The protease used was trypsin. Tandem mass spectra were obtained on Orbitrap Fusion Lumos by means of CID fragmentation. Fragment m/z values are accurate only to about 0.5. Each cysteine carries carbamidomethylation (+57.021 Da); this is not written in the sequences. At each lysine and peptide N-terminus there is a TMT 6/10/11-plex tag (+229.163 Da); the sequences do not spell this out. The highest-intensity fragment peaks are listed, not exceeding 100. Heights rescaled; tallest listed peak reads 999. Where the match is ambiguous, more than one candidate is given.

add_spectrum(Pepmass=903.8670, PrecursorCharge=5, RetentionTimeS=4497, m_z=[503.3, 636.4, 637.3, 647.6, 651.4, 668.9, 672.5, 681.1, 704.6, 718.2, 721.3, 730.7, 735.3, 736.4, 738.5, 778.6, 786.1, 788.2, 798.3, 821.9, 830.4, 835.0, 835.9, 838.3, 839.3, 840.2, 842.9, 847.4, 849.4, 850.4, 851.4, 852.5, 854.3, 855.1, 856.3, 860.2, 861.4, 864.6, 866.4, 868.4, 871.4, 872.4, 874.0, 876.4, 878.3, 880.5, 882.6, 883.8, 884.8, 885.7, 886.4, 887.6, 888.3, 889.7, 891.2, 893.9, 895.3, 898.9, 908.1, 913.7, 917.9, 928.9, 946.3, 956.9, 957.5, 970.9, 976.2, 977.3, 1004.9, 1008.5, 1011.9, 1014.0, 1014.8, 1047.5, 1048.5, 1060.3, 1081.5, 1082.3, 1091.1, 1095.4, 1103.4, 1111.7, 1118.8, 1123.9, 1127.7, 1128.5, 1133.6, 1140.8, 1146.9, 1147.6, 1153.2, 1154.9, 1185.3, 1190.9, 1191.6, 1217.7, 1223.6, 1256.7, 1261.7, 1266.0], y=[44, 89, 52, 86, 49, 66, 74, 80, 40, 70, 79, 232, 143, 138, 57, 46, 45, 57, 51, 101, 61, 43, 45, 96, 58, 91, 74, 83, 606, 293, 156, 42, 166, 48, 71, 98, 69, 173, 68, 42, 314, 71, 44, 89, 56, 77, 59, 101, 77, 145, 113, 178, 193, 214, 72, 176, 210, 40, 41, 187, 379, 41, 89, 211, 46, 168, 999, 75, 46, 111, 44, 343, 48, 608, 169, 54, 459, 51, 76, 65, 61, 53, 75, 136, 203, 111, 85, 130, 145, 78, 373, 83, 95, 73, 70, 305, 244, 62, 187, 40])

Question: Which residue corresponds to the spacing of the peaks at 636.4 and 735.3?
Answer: A difference of 98.9 is observed; it matches valine (V), residue mass 99.1.

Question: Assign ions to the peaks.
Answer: 503.3 [y4], 636.4 [b3], 735.3 [b4], 849.4 [b5], 850.4 [b5 M+1], 866.4 [y7], 871.4 [y18^3], 946.3 [b6], 976.2 [y21^3], 1014.0 [y22^3], 1047.5 [y23^3], 1123.9 [y25^3], 1127.7 [y17^2], 1147.6 [b8], 1217.7 [b26^3], 1223.6 [y8 or b18^2]

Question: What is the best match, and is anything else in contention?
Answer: DQYVNPNSQTTLGQEKPSEQEMSEIKHPETINR
How sure: secure, 99%
Alternative assignments: -

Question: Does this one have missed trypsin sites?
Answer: 1 altogether: after K26.

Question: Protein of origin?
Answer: Brefeldin A-inhibited guanine nucleotide-exchange protein 1 (ARFGEF1, Q9Y6D6), residues 629 to 661.